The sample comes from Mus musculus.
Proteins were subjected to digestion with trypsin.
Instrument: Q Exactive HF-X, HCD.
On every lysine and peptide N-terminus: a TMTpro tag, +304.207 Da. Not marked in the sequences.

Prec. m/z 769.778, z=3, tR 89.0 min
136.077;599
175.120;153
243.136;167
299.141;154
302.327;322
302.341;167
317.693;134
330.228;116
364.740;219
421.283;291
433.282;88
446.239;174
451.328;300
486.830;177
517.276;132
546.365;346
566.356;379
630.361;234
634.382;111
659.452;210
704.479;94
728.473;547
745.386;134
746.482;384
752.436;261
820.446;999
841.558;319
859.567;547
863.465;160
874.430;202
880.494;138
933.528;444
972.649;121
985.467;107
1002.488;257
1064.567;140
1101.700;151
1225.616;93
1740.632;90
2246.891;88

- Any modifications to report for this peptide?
  No modifications to list.

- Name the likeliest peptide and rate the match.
  GALLSLIEYYQWDK
Probability correct: 0.99

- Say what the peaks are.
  {"imm Y": 136.077, "int. IE": 243.136, "b2": 433.282, "y1": 451.328, "b3": 546.365, "y2": 566.356, "b4": 659.452, "b5-H2O": 728.473, "b5": 746.482, "y3": 752.436, "b6-H2O": 841.558, "b6": 859.567, "y4-NH3": 863.465, "y4": 880.494, "b7": 972.649, "b8": 1101.700}

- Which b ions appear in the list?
  b2, b3, b4, b5, b6, b7 and b8.

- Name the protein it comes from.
  Glutamate receptor 2 (Gria2, P23819), residues 134 to 147.

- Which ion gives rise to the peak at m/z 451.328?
  The peak at m/z 451.328 comes from y1, that is, the last residue (K), charge 1+.

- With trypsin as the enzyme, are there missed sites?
  No site was missed.